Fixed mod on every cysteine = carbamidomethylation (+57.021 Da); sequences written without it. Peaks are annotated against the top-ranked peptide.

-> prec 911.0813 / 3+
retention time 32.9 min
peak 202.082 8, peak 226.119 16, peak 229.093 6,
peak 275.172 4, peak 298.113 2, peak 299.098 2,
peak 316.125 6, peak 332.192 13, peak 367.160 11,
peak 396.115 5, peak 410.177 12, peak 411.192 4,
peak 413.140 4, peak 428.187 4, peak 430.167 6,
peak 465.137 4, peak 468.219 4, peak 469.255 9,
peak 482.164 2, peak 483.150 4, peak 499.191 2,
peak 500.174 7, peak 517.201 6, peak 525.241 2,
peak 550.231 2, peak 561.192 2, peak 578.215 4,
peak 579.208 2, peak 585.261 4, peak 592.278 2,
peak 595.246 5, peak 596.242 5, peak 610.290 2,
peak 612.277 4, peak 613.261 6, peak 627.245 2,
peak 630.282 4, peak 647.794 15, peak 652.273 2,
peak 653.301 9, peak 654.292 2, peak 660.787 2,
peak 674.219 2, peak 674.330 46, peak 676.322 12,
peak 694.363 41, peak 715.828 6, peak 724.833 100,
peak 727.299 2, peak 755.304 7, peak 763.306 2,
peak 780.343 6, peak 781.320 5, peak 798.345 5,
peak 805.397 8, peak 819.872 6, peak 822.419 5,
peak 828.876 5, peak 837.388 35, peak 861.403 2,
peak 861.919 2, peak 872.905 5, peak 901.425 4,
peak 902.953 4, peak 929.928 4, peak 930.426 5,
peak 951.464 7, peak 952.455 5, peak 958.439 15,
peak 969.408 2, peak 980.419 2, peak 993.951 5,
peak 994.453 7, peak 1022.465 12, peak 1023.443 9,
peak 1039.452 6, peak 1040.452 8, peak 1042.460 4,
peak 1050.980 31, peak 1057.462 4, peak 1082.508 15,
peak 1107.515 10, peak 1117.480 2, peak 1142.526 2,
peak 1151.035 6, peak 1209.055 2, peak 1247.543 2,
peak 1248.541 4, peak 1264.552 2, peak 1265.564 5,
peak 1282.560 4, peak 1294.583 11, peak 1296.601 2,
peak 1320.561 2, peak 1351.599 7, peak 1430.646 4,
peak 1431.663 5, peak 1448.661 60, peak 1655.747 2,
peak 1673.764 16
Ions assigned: 275.172 (y3), 332.192 (y4), 469.255 (y5), 694.363 (y7), 822.419 (y8), 951.464 (y9), 1082.508 (y10), 1294.583 (y12), 647.794 (y12 2+), 1351.599 (y13), 1448.661 (y14), 724.833 (y14 2+), 1673.764 (y16), 837.388 (y16 2+), 872.905 (y17 2+), 901.425 (y18 2+), 929.928 (y19 2+), 958.439 (y20 2+), 993.951 (y21 2+), 1022.465 (y22 2+), 1050.980 (y23 2+), 1107.515 (y24 2+), 1151.035 (y25 2+), 202.082 (b2), 316.125 (b3), 430.167 (b4), 517.201 (b5), 630.282 (b6), 1057.462 (b13), 805.397 (y8-NH3), 1430.646 (y14-H2O), 715.828 (y14-H2O 2+), 780.343 (y15-NH3 2+), 1655.747 (y16-H2O), 828.876 (y16-NH3 2+), 1042.460 (y23-NH3 2+), 1142.526 (y25-NH3 2+), 298.113 (b3-H2O), 299.098 (b3-NH3), 413.140 (b4-NH3), 499.191 (b5-H2O), 500.174 (b5-NH3), 612.277 (b6-H2O), 613.261 (b6-NH3), 727.299 (b8-NH3), 798.345 (b9-NH3), 969.408 (b12-NH3), 1039.452 (b13-H2O), 1264.552 (b15-H2O), 1248.541 (b27-NH3 2+), 226.119 (int PQ), 229.093 (int NN), 367.160 (int PGPD), 627.245 (int PGPDME), 930.426 (y19 2+ isotope), 994.453 (y21 2+ isotope), 1040.452 (b13-H2O isotope), 1265.564 (b15-H2O isotope)
Peptide call: SNNNSLGGAGGGAPQPGPDMEQPQHGGAK selected as M+1 (90%)
Calculated mass: 2729.2212 Da
Matched intensity: 75%
Source protein: AT-rich interactive domain-containing protein 1B (ARID1B, Q8NFD5)
Protein's organism: Homo sapiens
Precursor neutral mass: 2730.222 Da (M+1 peak)

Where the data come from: The sample derives from Homo sapiens. Frag. method: HCD.